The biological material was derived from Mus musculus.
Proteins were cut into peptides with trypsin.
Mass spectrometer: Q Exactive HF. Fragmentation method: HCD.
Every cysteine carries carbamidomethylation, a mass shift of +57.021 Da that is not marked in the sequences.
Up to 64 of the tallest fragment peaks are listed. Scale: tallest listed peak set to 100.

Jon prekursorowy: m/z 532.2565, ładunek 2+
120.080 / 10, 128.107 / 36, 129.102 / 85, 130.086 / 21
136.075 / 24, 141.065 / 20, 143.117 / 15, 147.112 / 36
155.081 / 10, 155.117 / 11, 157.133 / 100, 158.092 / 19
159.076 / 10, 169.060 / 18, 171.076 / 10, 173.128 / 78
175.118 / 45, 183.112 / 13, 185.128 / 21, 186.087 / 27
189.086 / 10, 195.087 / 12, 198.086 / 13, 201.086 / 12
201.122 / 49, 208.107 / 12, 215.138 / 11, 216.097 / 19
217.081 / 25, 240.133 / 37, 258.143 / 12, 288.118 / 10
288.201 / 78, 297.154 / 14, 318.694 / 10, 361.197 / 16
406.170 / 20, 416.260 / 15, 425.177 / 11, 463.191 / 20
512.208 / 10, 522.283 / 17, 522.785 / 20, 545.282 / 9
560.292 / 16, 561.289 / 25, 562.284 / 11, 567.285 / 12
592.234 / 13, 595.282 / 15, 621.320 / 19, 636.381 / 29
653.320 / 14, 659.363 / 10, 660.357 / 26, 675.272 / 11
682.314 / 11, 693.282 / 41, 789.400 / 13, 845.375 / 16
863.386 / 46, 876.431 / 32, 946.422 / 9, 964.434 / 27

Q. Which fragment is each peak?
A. 173.128 is a2, 201.122 is b2, 863.386 is y8, 693.282 is y6, 240.133 is b3-H2O, 964.434 is y9, 136.075 is imm. Y, 406.170 is y3, 463.191 is y4, 845.375 is y8-H2O, 592.234 is y5, 183.112 is b2-H2O, 258.143 is b3, 425.177 is TEGH internal, 675.272 is y6-H2O, 288.118 is TEG internal, 946.422 is y9-H2O

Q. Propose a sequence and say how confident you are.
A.
* VTGLTEGHSY, probability 99%

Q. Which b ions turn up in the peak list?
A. b2 and b3.

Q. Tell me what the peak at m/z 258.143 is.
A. m/z 258.143 is assigned as b3, that is, the first 3 residues (VTG), charge 1+.

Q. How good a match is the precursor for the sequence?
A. By calculation the m/z is 532.2564, which means an error of +0.2 ppm.

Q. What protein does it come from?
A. Titin (Ttn, A2ASS6), residues 26752 to 26761.